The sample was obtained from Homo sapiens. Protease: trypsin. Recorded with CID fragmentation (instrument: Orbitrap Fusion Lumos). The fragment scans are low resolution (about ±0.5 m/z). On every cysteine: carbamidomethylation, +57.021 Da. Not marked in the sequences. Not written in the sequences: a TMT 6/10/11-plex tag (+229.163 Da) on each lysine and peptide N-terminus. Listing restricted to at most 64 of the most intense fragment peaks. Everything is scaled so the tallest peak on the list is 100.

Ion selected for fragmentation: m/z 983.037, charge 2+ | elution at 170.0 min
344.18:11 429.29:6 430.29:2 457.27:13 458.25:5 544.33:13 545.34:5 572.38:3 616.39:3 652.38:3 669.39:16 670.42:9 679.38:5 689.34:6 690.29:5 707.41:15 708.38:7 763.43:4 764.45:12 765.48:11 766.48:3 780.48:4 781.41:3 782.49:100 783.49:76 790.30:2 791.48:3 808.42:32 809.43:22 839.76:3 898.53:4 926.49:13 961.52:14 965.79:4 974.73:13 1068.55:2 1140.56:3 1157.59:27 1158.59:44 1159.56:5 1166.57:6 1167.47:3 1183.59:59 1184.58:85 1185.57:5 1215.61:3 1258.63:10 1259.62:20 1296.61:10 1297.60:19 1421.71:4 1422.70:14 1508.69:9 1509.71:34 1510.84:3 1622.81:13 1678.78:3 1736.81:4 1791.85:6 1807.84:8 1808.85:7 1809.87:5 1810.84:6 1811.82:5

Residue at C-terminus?
R, arginine.

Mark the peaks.
344.18 = b1; 429.29 = a2; 457.27 = b2; 458.25 = b2 iso1; 544.33 = b3; 545.34 = b3 iso1; 572.38 = y5; 652.38 = y6-NH3; 669.39 = y6; 670.42 = y6 iso1; 679.38 = a4; 689.34 = b4-H2O; 707.41 = b4; 708.38 = b4 iso1; 764.45 = y7-H2O; 780.48 = a5; 782.49 = y7; 790.30 = b5-H2O; 791.48 = b5-NH3; 808.42 = b5; 1068.55 = b7; 1140.56 = y10-NH3; 1157.59 = y10; 1166.57 = b8-NH3; 1167.47 = b8-NH3 iso1; 1183.59 = b8; 1258.63 = y11; 1296.61 = b9; 1421.71 = y12; 1422.70 = a11; 1508.69 = y13

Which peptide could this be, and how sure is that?
NISYTPYDLPGNLLR
Estimated confidence: 99%